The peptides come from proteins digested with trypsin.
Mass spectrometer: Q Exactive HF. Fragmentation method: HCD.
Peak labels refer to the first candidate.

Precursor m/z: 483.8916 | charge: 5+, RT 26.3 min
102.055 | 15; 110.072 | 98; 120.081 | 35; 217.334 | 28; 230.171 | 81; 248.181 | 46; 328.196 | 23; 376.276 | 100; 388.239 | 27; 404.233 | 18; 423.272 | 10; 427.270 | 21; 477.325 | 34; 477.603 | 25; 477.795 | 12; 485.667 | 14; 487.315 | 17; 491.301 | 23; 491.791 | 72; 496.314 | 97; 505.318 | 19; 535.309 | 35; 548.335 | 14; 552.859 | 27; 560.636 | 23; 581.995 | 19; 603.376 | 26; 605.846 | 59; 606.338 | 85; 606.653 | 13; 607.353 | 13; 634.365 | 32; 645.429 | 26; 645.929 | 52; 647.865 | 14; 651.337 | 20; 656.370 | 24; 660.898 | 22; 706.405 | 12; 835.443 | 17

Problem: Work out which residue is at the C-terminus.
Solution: K, lysine.

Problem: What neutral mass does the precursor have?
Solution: It comes to 2414.422 Da, via (m/z − 1.00728) × 5.

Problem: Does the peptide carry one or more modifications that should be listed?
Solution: Yes. To be listed: a TMT 6/10/11-plex tag on the N-terminus, a TMT 6/10/11-plex tag on K2, a TMT 6/10/11-plex tag on K9 and a TMT 6/10/11-plex tag on K12.

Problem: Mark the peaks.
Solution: 376.276 (y1 +K(tmt)), 505.318 (y2 +E), 634.365 (y3 +E), 496.314 (y4^2+ +K(tmt)), 552.859 (y5^2+ +L), 603.376 (y6^2+ +T), 660.898 (y7^2+ +D), 427.270 (b3^2+ +(tmt)-HK(tmt)E), 491.791 (b4^2+ +E), 328.196 (b4^3+), 548.335 (b5^2+ +L), 605.846 (b6^2+ +D), 404.233 (b6^3+), 656.370 (b7^2+ +T), 102.055 (E immonium), 110.072 (H immonium), 230.171 (cleaved tag)

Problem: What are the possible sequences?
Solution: (tmt)-HK(tmt)EELDTLK(tmt)EEK(tmt), firm, 99%

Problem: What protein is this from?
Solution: Angiopoietin-1 (Angpt1, O35460), residues 205 to 216.

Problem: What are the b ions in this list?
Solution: b3, b4, b5, b6 and b7.